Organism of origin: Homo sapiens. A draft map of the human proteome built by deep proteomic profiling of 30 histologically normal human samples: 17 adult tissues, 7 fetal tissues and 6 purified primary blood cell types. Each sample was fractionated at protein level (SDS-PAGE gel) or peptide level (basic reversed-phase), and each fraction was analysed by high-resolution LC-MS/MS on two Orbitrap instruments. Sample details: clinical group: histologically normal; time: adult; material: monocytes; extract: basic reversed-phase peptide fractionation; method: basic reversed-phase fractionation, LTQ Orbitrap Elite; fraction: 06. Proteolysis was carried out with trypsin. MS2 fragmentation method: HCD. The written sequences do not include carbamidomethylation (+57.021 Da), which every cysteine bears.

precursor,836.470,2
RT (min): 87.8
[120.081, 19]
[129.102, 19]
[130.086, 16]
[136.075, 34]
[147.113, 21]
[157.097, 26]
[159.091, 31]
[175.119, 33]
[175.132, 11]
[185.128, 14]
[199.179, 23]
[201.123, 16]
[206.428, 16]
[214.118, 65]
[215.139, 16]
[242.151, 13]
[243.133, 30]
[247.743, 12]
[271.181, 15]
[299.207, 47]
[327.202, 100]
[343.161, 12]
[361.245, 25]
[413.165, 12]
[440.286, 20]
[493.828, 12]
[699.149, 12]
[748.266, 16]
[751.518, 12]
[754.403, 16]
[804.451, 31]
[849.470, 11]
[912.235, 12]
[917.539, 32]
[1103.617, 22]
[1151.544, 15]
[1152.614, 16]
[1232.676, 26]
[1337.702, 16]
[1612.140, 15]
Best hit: [+43.0058]-LGLIEWLENTVTLK
Confidence in the match: 0.99
Chemical formula: C77H126N18O23; Calculated monoisotopic mass: 1670.9243 Da; Share of listed intensity explained: 57%; Protein match: DNA-dependent protein kinase catalytic subunit (PRKDC, P78527); Residues: 3800-3813; Organism: Homo sapiens
Annotated peaks: 327.20 b3, 214.12 b2, 299.21 a3, 917.54 y8, 159.09 imm. W, 804.45 y7, 243.13 IE internal, 157.10 b1, 361.25 y3, 1103.62 y9, 147.11 y1, 440.29 b4, 129.10 a1, 215.14 TL internal, 130.09 y1-NH3, 201.12 TV internal